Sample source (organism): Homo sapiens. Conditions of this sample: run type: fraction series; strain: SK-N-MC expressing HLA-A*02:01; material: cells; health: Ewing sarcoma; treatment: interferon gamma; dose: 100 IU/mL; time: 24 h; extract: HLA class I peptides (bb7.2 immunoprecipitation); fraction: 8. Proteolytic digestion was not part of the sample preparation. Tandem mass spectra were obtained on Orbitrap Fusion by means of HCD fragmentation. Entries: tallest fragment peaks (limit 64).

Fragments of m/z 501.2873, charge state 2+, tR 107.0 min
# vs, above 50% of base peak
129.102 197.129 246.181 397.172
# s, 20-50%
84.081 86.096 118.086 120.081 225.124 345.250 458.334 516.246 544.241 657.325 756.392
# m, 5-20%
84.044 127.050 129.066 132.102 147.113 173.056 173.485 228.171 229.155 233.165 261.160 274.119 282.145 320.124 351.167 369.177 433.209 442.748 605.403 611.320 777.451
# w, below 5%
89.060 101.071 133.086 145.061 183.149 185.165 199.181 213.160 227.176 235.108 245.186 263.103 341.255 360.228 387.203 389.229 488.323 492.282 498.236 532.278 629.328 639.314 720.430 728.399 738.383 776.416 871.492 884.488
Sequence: [Gln->pyro-Glu]-QIGDFLVKV
Conf.: 99%
Modified residues: cyclisation to pyroglutamate on the N-terminus
Elemental formula: C48H76N10O13
Calculated monoisotopic mass: 1000.5593 Da
Mass error: +0.7 ppm
Matched intensity: 81%
Backbone bonds with an ion: 7 of 8
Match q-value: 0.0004
From protein: Histidine--tRNA ligase, cytoplasmic (HARS1, P12081)
Order taken from the database: Q1-I2
What each peak is: 84.04 a1, 84.08 imm. K-NH3, 86.10 imm. L/I, 101.07 imm. Q, 118.09 y1, 120.08 imm. F, 145.06 internal GD-CO, 173.06 internal GD, 185.17 internal LV-CO, 197.13 a2, 213.16 internal LV, 225.12 b2, 228.17 y2-H2O, 229.16 y2-NH3, 233.17 internal FL-CO, 235.11 internal DF-CO, 246.18 y2, 261.16 internal FL, 263.10 internal DF, 282.15 b3, 320.12 internal GDF, 341.26 internal LVK, 345.25 y3, 360.23 internal FLV, 369.18 a4, 389.23 y7^2, 397.17 b4, 433.21 internal IGDF, 442.75 b8^2, 458.33 y4, 488.32 internal FLVK, 492.28 prec-H2O^2, 516.25 a5, 544.24 b5, 605.40 y5, 629.33 a6, 639.31 b6-H2O, 657.33 b6, 720.43 y6, 728.40 a7, 738.38 b7-H2O, 756.39 b7, 777.45 y7, 884.49 b8